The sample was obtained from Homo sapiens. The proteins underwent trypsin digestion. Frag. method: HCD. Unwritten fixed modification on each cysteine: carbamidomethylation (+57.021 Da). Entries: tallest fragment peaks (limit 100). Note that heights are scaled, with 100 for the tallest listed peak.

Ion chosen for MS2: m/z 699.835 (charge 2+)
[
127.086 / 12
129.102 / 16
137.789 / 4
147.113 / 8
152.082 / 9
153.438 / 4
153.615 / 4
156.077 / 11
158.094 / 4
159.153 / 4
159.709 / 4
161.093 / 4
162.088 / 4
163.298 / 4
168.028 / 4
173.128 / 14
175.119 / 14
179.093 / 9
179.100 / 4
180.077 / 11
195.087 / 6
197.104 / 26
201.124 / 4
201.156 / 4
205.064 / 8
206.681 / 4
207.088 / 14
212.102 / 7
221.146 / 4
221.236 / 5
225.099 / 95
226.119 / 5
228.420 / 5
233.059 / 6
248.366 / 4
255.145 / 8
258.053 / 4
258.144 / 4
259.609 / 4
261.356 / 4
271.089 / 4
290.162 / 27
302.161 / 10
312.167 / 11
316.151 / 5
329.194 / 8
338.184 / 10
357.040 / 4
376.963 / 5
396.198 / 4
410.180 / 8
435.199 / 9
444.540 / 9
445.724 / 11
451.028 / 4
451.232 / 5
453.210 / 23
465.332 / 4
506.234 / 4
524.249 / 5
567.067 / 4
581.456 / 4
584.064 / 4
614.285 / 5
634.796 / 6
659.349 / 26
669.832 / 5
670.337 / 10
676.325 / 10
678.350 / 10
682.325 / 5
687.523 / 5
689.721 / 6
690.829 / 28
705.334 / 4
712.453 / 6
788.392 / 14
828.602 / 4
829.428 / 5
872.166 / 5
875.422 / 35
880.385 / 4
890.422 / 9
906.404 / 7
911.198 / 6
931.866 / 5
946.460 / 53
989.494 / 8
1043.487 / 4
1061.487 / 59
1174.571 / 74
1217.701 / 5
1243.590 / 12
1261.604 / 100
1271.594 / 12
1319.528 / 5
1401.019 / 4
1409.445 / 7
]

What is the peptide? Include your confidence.
HSLDASQ[Deamidated]GTATGPR [99%]

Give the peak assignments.
175.119 [y(1)], 329.194 [y(3)], 659.349 [y(7)], 788.392 [y(8)], 875.422 [y(9)], 946.460 [y(10)], 1061.487 [y(11)], 1174.571 [y(12)], 1261.604 [y(13)], 225.099 [b(2)], 338.184 [b(3)], 453.210 [b(4)], 524.249 [b(5)], 158.094 [y(1)-17], 255.145 [y(2)-17], 312.167 [y(3)-17], 1243.590 [y(13)-18], 207.088 [b(2)-18], 435.199 [b(4)-18], 506.234 [b(5)-18], 880.385 [b(9)-18], 197.104 [a(2)], 690.829 [p-18^2+], 173.128 [int. SL-28], 201.124 [int. SL], 316.151 [int. SLD]

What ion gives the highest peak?
The peak at m/z 1261.604 is assigned to y(13), which represents the last 13 residues (SLDASQGTATGPR), charge 1+.